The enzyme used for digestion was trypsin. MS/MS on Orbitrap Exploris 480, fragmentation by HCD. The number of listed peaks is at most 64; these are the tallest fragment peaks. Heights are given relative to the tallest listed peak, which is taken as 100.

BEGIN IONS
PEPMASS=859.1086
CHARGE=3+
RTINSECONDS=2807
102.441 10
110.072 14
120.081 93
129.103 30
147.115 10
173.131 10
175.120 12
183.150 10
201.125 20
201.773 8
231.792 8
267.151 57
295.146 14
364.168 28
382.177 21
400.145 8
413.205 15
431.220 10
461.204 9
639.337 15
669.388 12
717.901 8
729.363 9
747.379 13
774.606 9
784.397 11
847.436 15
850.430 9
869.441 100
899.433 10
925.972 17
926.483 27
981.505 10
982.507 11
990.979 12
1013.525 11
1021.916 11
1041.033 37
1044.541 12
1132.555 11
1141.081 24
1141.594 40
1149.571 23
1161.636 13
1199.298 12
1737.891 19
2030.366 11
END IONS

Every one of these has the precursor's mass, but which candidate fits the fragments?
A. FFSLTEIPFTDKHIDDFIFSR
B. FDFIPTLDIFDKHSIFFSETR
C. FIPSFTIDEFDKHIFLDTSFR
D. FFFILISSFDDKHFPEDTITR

It's A: FFSLTEIPFTDKHIDDFIFSR.

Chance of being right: 0.99
Interpreted peaks:
  869.441 y14^2+
  120.081 immonium F
  267.151 a2
  1041.033 y17^2+
  364.168 b3-18
  1141.081 y19^2+
  1149.571 y9
  382.177 b3
  201.125 int. SL
  1737.891 y14
  925.972 y15^2+
  639.337 y10^2+
  295.146 b2
  110.072 immonium H
  747.379 y12^2+
  669.388 y5
  175.120 y1
  784.397 y6
  1132.555 y9-17
  431.220 int. SLTE
  899.433 y7
  981.505 y16-18^2+
  173.131 int. SL-28
  461.204 int. PFTD